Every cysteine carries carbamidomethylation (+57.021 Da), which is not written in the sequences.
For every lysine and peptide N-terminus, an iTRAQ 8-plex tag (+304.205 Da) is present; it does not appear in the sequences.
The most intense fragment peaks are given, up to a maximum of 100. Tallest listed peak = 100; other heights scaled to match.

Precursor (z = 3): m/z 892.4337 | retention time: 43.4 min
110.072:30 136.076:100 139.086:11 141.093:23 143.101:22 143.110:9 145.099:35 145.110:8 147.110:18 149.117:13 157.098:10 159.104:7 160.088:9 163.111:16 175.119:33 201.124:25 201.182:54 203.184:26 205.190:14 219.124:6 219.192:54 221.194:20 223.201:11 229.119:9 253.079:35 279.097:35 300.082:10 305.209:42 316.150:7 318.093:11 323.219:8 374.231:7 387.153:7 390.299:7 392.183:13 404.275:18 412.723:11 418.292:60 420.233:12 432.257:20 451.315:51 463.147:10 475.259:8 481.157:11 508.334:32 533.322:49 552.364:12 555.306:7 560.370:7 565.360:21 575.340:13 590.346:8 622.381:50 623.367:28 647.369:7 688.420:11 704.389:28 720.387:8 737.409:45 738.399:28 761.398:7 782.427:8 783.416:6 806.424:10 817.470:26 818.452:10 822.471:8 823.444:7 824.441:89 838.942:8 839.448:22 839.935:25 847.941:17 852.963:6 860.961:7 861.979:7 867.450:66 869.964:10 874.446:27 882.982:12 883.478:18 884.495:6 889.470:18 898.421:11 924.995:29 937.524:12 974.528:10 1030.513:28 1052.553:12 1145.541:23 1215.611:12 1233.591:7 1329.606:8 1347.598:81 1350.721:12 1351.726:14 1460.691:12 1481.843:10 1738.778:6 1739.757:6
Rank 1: LDGGGYYDSDIYDISN(deam)GNK - fairly confident, 95%
Calculated mass: 2674.2860 Da; Error: -2.5 ppm; Matched intensity: 42%; Bonds covered: 17 of 18; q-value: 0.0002; Observed mass: 2674.279 Da
Interpreted peaks: 451.315 (y1), 565.360 (y2), 622.381 (y3), 737.409 (y4), 824.441 (y5), 412.723 (y5 2+), 937.524 (y6), 1052.553 (y7), 1215.611 (y8), 418.292 (b1), 533.322 (b2), 590.346 (b3), 647.369 (b4), 704.389 (b5), 867.450 (b6), 1030.513 (b7), 1145.541 (b8), 1347.598 (b10), 1460.691 (b11), 1738.778 (b13), 720.387 (y4-NH3), 806.424 (y5-H2O), 390.299 (a1), 300.082 (internal-DSD-H2O), 316.150 (internal-SDI), 318.093 (internal-DSD), 392.183 (internal-DIY), 481.157 (internal-YDSD), 136.076 (immonium Y)

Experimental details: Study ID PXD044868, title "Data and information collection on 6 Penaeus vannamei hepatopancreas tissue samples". Source species: Penaeus vannamei. Sample conditions: material: hepatopancreas; treatment: white spot syndrome virus infection; time: 12 h post infection. Proteins were subjected to digestion with trypsin. Acquired on Q Exactive HF.